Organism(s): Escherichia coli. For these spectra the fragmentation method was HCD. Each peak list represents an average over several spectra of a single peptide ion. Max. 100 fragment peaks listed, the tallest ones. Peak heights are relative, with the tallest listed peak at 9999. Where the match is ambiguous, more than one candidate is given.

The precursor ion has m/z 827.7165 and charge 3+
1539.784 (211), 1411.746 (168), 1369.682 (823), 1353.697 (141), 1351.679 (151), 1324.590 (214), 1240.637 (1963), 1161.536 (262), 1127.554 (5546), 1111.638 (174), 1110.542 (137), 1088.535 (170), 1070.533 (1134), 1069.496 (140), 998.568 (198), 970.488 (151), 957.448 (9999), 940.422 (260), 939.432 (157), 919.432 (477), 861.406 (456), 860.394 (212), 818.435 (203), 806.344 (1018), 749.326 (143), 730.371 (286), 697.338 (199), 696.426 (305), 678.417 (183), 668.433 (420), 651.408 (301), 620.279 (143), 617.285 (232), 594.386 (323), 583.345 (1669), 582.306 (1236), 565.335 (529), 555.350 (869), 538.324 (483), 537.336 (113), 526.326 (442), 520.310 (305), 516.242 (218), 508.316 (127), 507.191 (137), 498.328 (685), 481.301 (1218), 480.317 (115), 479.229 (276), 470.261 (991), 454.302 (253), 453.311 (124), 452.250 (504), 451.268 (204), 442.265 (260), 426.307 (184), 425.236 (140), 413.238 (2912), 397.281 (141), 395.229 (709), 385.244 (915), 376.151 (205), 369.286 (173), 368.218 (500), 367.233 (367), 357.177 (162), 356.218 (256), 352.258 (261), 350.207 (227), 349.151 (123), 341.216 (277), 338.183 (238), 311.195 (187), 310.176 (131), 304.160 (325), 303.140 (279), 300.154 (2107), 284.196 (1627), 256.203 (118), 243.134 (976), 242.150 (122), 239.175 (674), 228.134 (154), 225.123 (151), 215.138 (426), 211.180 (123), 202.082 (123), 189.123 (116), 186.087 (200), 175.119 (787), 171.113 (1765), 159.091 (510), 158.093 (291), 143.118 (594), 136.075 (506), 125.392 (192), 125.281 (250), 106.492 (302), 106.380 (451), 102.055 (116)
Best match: SN(deam)N(deam)GSSPLVLWYNQLGMNDVDR (confidence 0.50); else SNN(deam)GSSPLVLWYN(deam)QLGMNDVDR (confidence 0.35)
Localization is not certain.
Protein: Phosphoenolpyruvate synthase (ppsA, P23538)
Protein's organism: Escherichia coli
Peak labels for the first candidate: 136.075 immonium Y, 158.093 y1-NH3, 159.091 immonium W, 175.119 y1, 749.326 y6, 806.344 y7, 919.432 y8, 1161.536 y10, 1324.590 y11